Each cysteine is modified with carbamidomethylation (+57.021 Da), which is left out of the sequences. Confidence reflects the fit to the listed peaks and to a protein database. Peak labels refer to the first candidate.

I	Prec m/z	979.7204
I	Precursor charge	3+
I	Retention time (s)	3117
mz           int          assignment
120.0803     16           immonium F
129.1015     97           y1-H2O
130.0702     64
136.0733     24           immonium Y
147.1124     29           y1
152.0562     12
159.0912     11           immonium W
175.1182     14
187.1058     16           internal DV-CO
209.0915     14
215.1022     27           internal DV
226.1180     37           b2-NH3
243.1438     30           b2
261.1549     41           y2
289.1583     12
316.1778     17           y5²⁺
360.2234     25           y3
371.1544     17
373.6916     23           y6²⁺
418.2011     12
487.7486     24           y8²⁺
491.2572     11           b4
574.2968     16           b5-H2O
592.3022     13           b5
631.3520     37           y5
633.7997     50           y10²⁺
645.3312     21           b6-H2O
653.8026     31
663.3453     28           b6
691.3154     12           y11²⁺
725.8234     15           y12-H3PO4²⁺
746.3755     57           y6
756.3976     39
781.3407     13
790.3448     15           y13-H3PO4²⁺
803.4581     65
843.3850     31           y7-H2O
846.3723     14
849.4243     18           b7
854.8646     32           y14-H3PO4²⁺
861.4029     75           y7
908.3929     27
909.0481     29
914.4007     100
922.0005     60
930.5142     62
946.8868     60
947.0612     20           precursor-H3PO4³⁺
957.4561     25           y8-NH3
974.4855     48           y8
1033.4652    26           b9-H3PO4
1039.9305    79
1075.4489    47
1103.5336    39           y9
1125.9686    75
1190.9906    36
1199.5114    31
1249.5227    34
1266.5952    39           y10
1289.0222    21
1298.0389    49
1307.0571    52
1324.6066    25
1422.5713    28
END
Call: KNTFTAWS[Phospho]DEES[Phospho]DYEIDDRDVNK, probability 0.99
Modified residues: phosphorylation on S8 and phosphorylation on S12; Elemental formula: C118H175N31O53P2; Intensity explained: 48%; Backbone bonds with an ion: 15 of 22; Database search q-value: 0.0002; Source protein: La-related protein 1 (LARP1, Q6PKG0); Position in protein: 620-642; Protein's organism: Homo sapiens; Observed mass: 2936.139 Da; Residues whose order the peaks leave open: K1-N2, T3-F4, S8-S12, R19-D20

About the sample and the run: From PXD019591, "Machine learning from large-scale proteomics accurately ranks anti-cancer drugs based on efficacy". The biological material was derived from Homo sapiens. Experimental condition: material: cancer cell line. Protein digestion was performed with trypsin. The spectra were recorded on Q Exactive Plus.